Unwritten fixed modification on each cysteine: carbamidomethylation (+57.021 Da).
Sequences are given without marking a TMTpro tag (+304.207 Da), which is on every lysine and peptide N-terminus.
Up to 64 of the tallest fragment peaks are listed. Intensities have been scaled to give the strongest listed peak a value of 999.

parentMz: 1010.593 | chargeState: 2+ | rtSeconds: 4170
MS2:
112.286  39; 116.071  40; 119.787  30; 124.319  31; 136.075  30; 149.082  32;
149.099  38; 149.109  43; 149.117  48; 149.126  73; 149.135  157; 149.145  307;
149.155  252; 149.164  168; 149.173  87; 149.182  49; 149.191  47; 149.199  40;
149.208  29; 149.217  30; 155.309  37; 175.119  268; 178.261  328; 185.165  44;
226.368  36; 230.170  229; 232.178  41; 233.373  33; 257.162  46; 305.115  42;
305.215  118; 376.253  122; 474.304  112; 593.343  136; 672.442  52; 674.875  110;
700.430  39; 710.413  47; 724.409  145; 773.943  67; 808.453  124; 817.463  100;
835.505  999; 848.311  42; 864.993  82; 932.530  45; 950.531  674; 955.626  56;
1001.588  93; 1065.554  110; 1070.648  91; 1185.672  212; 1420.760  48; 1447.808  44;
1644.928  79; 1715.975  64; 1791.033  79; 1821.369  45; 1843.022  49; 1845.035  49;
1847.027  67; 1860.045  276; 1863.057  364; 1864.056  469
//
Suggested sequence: AFKDDYVVSLVR (99%)
Modifications: only the fixed ones | Explained intensity: 48% | Bond coverage: 9 of 11 | Species: Mus musculus | Precursor neutral mass: 2019.171 Da
Annotated peaks:
136.075,immonium Y
175.119,y1
257.162,y2-17
305.215,tag ion
376.253,b1
474.304,y4
672.442,y6
674.875,b6^2
724.409,b7^2
773.943,b8^2
808.453,b9-18^2
817.463,b9^2
835.505,y7
864.993,b10-18^2
932.530,y8-18
950.531,y8
955.626,b3
1001.588,p-18^2
1065.554,y9
1070.648,b4
1185.672,b5
1447.808,b7
1644.928,y11

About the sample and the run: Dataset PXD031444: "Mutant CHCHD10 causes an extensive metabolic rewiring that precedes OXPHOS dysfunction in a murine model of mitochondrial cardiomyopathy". Sample from Mus musculus. Sample details: material: heart. Enzyme used for proteolysis: trypsin. MS instrument: Orbitrap Fusion Lumos | fragmentation: HCD.